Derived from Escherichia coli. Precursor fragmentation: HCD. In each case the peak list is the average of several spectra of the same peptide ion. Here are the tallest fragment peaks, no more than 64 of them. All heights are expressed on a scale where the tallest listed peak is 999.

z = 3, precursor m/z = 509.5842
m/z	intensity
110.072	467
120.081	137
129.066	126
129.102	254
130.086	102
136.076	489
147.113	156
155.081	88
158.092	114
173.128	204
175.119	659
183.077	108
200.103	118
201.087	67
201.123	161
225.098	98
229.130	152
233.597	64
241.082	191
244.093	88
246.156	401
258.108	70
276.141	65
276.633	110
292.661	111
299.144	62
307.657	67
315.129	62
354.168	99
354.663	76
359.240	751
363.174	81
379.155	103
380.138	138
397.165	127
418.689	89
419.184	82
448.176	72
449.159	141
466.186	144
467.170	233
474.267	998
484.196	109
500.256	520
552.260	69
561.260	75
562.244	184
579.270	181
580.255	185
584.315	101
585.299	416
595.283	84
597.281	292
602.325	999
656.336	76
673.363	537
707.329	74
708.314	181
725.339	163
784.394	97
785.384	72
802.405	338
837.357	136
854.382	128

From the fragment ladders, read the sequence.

For the precursor at m/z 509.5842 in charge state 3+, the neutral mass is 1525.731 Da.

The y-ion series, read from the C-terminus, with a start of 19.018 (water plus a proton):
y1 175.119: +156.101 = R
y2 246.156: +71.037 = A
y3 359.240: +113.084 = L/I
y4 474.267: +115.027 = D
y5 602.325: +128.058 = Q
y6 673.363: +71.038 = A
y7 802.405: +129.042 = E
From the last y ion to the whole peptide (MH+): 724.33 = a gap, not read here

Starting from a proton (1.007), the b series reads from the N-terminus:
b? 397.165: +396.158 = a gap, not read here
b? 484.196: +87.031 = S
b? 597.281: +113.085 = L/I
b? 725.339: +128.058 = Q
b? 854.382: +129.043 = E

What the steps support is <gap 396.158>SLQEAQDLAR; they leave the rest open. L = Leu or Ile.

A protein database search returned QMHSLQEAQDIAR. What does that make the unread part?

QMH weighs 396.158, for the gap of 396.158.
Calculated mass 1525.731 Da; observed 1525.731 Da.

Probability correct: 0.99
Annotated peaks:
602.325  y5
474.267  y4
359.240  y3
175.119  y1
673.363  y6
110.072  imm H
585.299  y5-NH3
246.156  y2
802.405  y7
597.281  b5
467.170  b4-NH3
173.128  int. SL-CO
580.255  b5-NH3
579.270  b5-H2O
708.314  b6-NH3
725.339  b6
201.123  int. SL
229.130  y2-NH3
466.186  b4-H2O
380.138  b3-NH3
837.357  b7-NH3
854.382  b7
397.165  b3
200.103  int. AQ
158.092  y1-NH3
292.661  y5-H2O²⁺
484.196  b4
183.077  int. EA-H2O
379.155  b3-H2O
584.315  y5-H2O
354.168  b6-H2O²⁺
225.098  int. HS
784.394  y7-H2O
418.689  b7-H2O²⁺
244.093  int. QD
419.184  b7-NH3²⁺
363.174  b6²⁺
354.663  b6-NH3²⁺
656.336  y6-NH3
707.329  b6-H2O
785.384  y7-NH3
258.108  int. QE
201.087  int. EA
233.597  b4-H2O²⁺
299.144  b5²⁺
315.129  int. AQD